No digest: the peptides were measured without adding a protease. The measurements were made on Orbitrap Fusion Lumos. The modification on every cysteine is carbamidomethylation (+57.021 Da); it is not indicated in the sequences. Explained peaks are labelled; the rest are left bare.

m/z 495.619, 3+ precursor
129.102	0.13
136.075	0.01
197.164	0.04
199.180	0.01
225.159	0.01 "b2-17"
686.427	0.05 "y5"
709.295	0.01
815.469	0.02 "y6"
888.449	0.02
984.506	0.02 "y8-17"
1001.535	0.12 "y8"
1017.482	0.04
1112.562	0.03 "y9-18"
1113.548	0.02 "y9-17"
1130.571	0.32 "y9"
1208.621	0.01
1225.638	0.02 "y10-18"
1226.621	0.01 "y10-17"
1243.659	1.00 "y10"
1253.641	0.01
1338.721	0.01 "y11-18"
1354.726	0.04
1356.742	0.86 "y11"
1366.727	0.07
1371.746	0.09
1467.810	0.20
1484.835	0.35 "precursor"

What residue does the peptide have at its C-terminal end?
The residue is leucine or isoleucine (L/I).

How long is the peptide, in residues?
12 residues in total.

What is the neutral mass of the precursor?
1483.835 Da, found by subtracting 1.00728 from the m/z and multiplying the difference by 3.

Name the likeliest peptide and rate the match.
KLLEGEEERLRL
Reliability: confident, 99%
Alternative assignments: none in contention

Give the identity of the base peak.
That's y10 at m/z 1243.659, in other words the last 10 residues (LEGEEERLRL), charge 1+.

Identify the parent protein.
Prelamin-A/C (LMNA, P02545, Homo sapiens), residues 378 to 389.